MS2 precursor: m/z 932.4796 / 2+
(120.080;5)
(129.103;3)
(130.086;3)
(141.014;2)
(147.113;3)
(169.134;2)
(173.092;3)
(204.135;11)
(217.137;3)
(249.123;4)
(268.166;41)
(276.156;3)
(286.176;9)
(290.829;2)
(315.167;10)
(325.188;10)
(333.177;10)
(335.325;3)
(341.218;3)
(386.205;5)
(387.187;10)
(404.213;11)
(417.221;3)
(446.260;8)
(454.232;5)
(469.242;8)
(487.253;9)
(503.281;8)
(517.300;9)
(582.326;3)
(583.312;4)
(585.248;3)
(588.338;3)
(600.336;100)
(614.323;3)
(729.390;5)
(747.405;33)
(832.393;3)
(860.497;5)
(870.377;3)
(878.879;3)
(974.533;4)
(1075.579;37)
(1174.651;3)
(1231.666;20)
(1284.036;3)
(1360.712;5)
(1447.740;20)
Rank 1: ATLMSEGVTNLFPVQEK
ID confidence: almost certain
Elemental formula: C82H134N20O27S
Precursor error: -0.1 ppm
Share of listed intensity explained: 80%
Bonds covered: 15 of 16
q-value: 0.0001
Assignments: immonium F at 120.080; y1-H2O at 129.103; y1-NH3 at 130.086; y1 at 147.113; b2 at 173.092; b3-H2O at 268.166; y2 at 276.156; b3 at 286.176; internal VTN at 315.167; internal PVQ at 325.188; y3-H2O at 386.205; y3-NH3 at 387.187; y3 at 404.213; b4 at 417.221; internal PVQE at 454.232; y4 at 503.281; y5-H2O at 582.326; y5-NH3 at 583.312; y5 at 600.336; y6-H2O at 729.390; y6 at 747.405; y7 at 860.497; y8 at 974.533; y9 at 1075.579; y10 at 1174.651; y11 at 1231.666; y12 at 1360.712; y13 at 1447.740

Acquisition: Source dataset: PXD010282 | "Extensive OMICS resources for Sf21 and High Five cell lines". Species listed for the study: Spodoptera frugiperda and Trichoplusia ni. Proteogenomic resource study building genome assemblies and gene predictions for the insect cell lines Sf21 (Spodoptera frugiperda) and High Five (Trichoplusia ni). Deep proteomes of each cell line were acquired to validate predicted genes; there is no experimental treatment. Conditions of this sample: strain: High Five; material: cells; extract: tryptic peptides, high pH reversed-phase prefractionated; method: MaxQuant Andromeda peak list, HCD FTMS. Enzymatic digestion was performed using trypsin. Processing: isotope clusters collapsed and converted to charge 1; other peaks left as measured.